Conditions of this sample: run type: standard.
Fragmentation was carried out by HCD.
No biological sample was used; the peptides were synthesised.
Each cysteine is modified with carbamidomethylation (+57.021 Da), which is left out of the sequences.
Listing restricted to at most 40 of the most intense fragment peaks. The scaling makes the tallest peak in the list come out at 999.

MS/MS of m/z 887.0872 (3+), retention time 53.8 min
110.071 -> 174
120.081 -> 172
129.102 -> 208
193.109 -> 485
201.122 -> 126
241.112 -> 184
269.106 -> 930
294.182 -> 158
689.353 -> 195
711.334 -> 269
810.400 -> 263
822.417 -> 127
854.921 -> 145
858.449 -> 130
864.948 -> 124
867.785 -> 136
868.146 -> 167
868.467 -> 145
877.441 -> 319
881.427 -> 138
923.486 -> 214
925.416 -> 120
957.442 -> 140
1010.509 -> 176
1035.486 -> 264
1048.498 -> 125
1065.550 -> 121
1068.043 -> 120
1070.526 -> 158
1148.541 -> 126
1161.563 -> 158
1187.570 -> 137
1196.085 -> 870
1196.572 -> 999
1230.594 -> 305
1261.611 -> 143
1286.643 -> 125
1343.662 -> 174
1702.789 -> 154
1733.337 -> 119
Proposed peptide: HMPFQKGMPFDLCFLVQSSDFK - 0.90
Molecular formula: C122H179N29O32S3
Theoretical neutral mass: 2658.2433 Da
Explained intensity: 51%
Measured neutral mass: 2658.240 Da
Residues the ladder does not order: P3-M8, P9-D11, C13-F14, Q17-D20, F21-K22
Peak identities: {"110.071": "Imm-H", "120.081": "Imm-F", "129.102": "y1-H2O", "241.112": "a2", "269.106": "b2", "294.182": "y2", "711.334": "y6", "810.400": "y7", "881.427": "precursor-NH3+++", "923.486": "y8", "925.416": "b15++", "957.442": "b8", "1187.570": "y20-NH3++", "1196.085": "y20++", "1230.594": "y10", "1261.611": "y21++", "1343.662": "y11", "1702.789": "y14"}